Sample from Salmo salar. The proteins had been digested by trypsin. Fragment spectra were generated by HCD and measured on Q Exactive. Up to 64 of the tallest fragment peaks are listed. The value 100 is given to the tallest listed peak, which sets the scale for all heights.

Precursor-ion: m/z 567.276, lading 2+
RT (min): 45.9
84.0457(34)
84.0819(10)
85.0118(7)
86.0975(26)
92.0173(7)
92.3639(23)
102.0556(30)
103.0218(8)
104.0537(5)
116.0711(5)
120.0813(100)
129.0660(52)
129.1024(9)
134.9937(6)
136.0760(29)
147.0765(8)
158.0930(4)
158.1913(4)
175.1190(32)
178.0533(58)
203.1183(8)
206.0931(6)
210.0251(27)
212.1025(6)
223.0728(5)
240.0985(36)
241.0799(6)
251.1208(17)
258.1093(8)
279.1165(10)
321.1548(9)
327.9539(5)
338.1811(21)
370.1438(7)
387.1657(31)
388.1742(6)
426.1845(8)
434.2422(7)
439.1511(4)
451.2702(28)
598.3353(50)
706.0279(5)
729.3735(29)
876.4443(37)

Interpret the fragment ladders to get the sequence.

A precursor at m/z 567.276 with charge 2+ means a neutral mass of 1132.537 Da.

y-ion ladder, read starting at the C-terminus, from H2O plus a proton (19.018):
y1 175.1190: +156.1012 = R
y2 338.1811: +163.0621 = Y
y3 451.2702: +113.0891 = L/I
y4 598.3353: +147.0651 = F
y5 729.3735: +131.0382 = M
y6 876.4443: +147.0708 = F
Step from the last y ion to MH+: 257.10 = tentatively A + W, or C(+57.02) + P, or E + Q, order unknown

Putting the steps together: <gap 257.10>FMFLYR. This is not a full sequence. I and L are not distinguished.

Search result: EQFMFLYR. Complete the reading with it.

257.10: EQ, 257.101 by calculation
Peptide mass: 1132.538 Da (calculated).

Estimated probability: 99%
Ions assigned: y1 = 175.1190, y2 = 338.1811, y3 = 451.2702, y4 = 598.3353, y5 = 729.3735, y6 = 876.4443, b2 = 258.1093, y1-17 = 158.0930, y2-17 = 321.1548, y3-17 = 434.2422, b2-18 = 240.0985, b2-17 = 241.0799, b3-18 = 387.1657, a1 = 102.0556, int FM-28 = 251.1208, int FM = 279.1165, int FMF = 426.1845, imm E-18 = 84.0457, imm L/I = 86.0975, imm M = 104.0537, imm F = 120.0813, imm Y = 136.0760